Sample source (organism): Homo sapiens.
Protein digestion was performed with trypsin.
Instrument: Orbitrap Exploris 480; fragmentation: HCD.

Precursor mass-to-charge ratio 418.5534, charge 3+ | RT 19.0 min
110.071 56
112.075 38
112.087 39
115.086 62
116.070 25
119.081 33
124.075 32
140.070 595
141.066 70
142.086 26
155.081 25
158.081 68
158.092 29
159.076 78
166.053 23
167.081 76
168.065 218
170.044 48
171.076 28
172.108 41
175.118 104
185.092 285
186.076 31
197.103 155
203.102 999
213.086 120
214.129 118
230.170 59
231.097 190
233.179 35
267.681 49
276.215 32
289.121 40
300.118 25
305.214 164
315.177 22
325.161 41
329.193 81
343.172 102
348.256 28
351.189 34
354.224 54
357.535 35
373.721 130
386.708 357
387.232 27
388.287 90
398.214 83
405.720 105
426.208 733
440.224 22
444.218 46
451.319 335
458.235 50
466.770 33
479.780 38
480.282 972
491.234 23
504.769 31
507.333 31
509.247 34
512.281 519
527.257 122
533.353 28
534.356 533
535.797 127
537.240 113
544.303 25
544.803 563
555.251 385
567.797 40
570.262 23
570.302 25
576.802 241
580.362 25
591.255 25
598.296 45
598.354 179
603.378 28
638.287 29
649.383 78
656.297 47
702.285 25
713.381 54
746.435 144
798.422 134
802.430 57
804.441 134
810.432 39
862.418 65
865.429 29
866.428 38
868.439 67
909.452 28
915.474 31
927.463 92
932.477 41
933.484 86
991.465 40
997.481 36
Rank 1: TEGRPDM[Oxidation]K[TMTpro]
How sure: 99%
PTMs: oxidation on M7 and a TMTpro tag on K8
Elemental formula: C45[13C]7H89N13[15N]2O18S
Theoretical neutral mass: 1252.6406 Da
Source protein: Apolipoprotein M (APOM, O95445)
Protein positions: 113-120
Organism: Homo sapiens
Matched peaks: a2 203.102, y6-CH4SO 2+ 480.282, b4-H2O 426.208, y7-CH4SO 2+ 544.803, y2-CH4SO 534.356, y6 2+ 512.281, y1 451.319, y7 2+ 576.802, b2 231.097, y2 598.354, intact tag 305.214, y4-CH4SO 746.435, y4-CH4SO 2+ 373.721, b2-H2O 213.086, y4 2+ 405.720, int(EGR) 343.172, y3-CH4SO 649.383, y3 713.381, b6 656.297, b4 444.218, int(EGR-H2O) 325.161, y7-H2O 2+ 567.797, imm R-NH3 112.087, y4 810.432, b6-H2O 638.287, int(EGRP) 440.224